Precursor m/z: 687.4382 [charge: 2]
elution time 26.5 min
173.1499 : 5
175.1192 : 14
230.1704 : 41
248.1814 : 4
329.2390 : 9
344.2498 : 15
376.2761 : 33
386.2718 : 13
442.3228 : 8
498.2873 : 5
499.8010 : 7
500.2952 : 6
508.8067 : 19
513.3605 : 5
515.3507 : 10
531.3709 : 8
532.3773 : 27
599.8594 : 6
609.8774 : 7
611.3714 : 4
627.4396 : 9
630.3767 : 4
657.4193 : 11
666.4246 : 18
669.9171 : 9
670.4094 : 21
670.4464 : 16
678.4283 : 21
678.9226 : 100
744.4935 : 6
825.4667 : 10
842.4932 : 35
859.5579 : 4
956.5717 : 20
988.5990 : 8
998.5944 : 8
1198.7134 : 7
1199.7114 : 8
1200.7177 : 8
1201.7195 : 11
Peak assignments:
376.2761  y1 +K[TMT6plex]
532.3773  y2 +R
859.5579  y5 +LVD
988.5990  y6 +E
386.2718  b1 +[TMT6plex]-R
842.4932  b5
998.5944  b6 +R
499.8010  b6(2+)
515.3507  y2-17
630.3767  y3-17
498.2873  b2-17
611.3714  b3-17
825.4667  b5-17
678.4283  precursor-18(2+)
678.9226  precursor-17(2+)
230.1704  tag ion
Top candidate: [TMT6plex]-RELVDRK[TMT6plex]
Est. probability: 65%
Could also be: [TMT6plex]-REIVDRK[TMT6plex], probability 30%
Mass alone cannot separate the I and L versions.

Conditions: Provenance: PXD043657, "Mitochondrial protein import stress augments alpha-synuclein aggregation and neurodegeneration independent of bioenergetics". The sample originates from Mus musculus. Recorded for this sample: material: spinal cord, Triton X-100 insoluble fraction; extract: 0.5% Triton X-100 insoluble fraction. The proteins had been digested by trypsin. Which instrument? Orbitrap Fusion Lumos.